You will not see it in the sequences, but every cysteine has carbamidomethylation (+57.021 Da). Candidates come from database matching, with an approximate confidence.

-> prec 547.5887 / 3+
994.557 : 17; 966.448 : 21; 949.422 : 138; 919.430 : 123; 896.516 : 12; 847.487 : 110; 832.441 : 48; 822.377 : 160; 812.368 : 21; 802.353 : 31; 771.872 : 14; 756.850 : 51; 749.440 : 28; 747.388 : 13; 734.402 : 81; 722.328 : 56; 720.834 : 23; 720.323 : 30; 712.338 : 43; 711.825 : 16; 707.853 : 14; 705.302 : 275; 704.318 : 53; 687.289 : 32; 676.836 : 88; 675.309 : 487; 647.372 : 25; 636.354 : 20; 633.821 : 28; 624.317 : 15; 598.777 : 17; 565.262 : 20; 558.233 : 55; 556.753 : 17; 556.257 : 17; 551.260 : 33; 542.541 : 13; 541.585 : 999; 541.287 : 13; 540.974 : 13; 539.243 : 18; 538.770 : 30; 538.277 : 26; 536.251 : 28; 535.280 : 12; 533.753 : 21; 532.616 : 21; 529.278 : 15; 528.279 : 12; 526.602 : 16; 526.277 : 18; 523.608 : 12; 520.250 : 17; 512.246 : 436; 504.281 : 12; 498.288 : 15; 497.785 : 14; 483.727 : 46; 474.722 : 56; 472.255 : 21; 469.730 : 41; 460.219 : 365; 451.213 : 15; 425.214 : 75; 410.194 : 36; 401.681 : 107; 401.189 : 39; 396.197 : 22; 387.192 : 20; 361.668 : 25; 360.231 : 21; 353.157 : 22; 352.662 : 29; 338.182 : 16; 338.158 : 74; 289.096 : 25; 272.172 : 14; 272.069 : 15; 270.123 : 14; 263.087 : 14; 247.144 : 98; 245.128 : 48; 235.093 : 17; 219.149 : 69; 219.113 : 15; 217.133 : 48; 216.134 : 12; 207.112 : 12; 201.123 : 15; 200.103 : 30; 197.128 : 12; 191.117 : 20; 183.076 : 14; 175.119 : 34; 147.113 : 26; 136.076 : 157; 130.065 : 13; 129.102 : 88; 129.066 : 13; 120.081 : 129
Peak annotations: 120.08 immonium F, 136.08 immonium Y, 175.12 y1, 191.12 int(AF-CO), 216.13 int(SK), 217.13 int(FP-CO), 219.11 int(AF), 245.13 int(FP), 272.07 b2-NH3, 289.10 b2, 338.16 y5^2+, 338.18 y2, 352.66 b6-H2O^2+, 353.16 b6-NH3^2+, 361.67 b6^2+, 401.19 b7-H2O^2+, 401.68 b7-NH3^2+, 410.19 b7^2+, 425.21 y3, 451.21 y7-H2O^2+, 460.22 y7^2+, 474.72 b8-H2O^2+, 483.73 b8^2+, 512.25 y4, 533.75 y8^2+, 541.59 precursor-H2O^3+, 556.26 b9-H2O^2+, 558.23 b5-NH3, 565.26 b9^2+, 624.32 y10-H2O^2+, 675.31 y5, 676.84 y11^2+, 704.32 b6-H2O, 705.30 b6-NH3, 722.33 b6, 756.85 y12^2+, 802.35 b7-NH3, 822.38 y6, 919.43 y7, 949.42 b8-NH3, 966.45 b8
Candidate: QCSKAFPFYSSYR 99%
Monoisotopic mass: 1639.7453 Da | Error: -0.6 ppm | Cleavages seen: 10 of 12 | Measured neutral mass: 1639.744 Da | Order taken from the database: S3-A5

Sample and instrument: Peptides were fragmented with HCD. Sample: chemically synthesised peptides.